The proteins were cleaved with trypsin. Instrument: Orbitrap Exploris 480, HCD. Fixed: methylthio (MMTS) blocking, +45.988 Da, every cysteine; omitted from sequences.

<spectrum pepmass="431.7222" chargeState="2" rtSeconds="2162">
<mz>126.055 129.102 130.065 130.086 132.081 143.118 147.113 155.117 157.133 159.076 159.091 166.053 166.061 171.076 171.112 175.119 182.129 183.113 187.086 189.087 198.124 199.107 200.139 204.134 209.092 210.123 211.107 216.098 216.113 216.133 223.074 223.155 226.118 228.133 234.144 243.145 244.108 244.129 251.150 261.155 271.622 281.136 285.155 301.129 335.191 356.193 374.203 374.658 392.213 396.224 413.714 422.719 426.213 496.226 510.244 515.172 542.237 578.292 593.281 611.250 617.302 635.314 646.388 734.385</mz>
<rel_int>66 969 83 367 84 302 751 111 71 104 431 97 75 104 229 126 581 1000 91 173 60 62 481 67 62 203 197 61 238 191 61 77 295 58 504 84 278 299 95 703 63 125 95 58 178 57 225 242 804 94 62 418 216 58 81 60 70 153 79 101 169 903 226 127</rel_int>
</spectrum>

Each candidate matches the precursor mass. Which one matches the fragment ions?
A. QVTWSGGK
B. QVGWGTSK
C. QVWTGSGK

Answer: B
Per candidate, the matched b and y ions number 6 for A, 9 for B and 5 for C.

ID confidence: 99%
Fragment matches: 129.102 -> y1-H2O | 130.086 -> y1-NH3 | 147.113 -> y1 | 159.076 -> int GT | 159.091 -> immonium W | 171.076 -> int TS-H2O | 189.087 -> int TS | 200.139 -> a2 | 210.123 -> b2-H2O | 211.107 -> b2-NH3 | 216.113 -> int GW-CO | 216.133 -> y2-H2O | 228.133 -> b2 | 234.144 -> y2 | 244.108 -> int GW | 281.136 -> y5-NH3²⁺ | 285.155 -> b3 | 301.129 -> int GWG | 335.191 -> y3 | 374.203 -> y4-H2O | 392.213 -> y4 | 422.719 -> p-H2O²⁺ | 510.244 -> b5-H2O | 578.292 -> y5 | 617.302 -> y6-H2O | 635.314 -> y6 | 734.385 -> y7